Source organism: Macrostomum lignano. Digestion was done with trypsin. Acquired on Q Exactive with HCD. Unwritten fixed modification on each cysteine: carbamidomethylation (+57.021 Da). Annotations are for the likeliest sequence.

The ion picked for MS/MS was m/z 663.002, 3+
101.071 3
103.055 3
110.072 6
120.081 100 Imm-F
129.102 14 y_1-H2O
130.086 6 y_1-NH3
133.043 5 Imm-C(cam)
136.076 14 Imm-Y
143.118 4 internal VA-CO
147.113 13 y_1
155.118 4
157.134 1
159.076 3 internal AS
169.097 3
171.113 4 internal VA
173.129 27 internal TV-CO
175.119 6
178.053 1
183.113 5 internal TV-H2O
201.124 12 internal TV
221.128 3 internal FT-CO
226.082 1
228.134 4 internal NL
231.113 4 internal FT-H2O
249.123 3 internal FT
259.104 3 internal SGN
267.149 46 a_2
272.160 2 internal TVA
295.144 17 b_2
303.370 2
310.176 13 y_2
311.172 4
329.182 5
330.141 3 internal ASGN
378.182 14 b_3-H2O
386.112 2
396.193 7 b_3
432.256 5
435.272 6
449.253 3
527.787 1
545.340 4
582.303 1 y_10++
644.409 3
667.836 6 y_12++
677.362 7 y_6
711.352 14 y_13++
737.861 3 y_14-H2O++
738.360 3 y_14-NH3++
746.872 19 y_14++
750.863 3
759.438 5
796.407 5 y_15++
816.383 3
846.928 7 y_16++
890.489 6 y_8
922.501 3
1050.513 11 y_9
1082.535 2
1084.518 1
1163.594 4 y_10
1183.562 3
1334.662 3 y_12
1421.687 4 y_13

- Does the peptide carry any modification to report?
  No modification to report.

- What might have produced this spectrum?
  FFTVASGNLCGRPGNVYK (very high)

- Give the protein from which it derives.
  VWFA domain-containing protein (A0A1I8J3N9), residues 111 to 128; the same sequence is also encoded elsewhere (other genes: 7).

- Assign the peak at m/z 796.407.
  The peak at m/z 796.407 is assigned to y_15++, which represents the last 15 residues (VASGNLCGRPGNVYK), charge 2+.

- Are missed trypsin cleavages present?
  Count: 0.